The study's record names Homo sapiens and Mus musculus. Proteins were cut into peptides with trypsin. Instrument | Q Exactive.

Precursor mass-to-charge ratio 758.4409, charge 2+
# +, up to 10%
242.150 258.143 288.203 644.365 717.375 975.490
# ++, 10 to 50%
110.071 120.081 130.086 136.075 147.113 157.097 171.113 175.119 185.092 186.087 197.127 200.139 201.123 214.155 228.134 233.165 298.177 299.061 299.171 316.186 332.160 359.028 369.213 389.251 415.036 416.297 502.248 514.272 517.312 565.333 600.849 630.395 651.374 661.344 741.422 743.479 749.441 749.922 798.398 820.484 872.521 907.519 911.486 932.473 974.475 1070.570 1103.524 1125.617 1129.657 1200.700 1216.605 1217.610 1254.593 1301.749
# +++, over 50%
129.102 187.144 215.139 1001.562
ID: TLTAKEELLQTLR (confidence 99%)
Modifications: none; Formula: C66H118N18O22; Calculated monoisotopic mass: 1514.8668 Da; Precursor error: +0.3 ppm; Explained intensity: 49%; Bond coverage: 11 of 12; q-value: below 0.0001; Measured neutral mass: 1514.867 Da; Order not fixed by the main ion series: T1-L2
Fragment matches: y1 = 175.119, a2 = 187.144, b2-H2O = 197.127, int. AK = 200.139, int. LQ-CO = 214.155, b2 = 215.139, int. LQ = 242.150, int. KE = 258.143, y2 = 288.203, b3-H2O = 298.177, b3 = 316.186, b4-H2O = 369.213, y3 = 389.251, y4 = 517.312, y9²⁺ = 565.333, y10²⁺ = 600.849, y5 = 630.395, b6 = 644.365, y11²⁺ = 651.374, y6 = 743.479, precursor-H2O²⁺ = 749.441, precursor-NH3²⁺ = 749.922, y7 = 872.521, y8 = 1001.562, y9 = 1129.657, y10 = 1200.700, y11 = 1301.749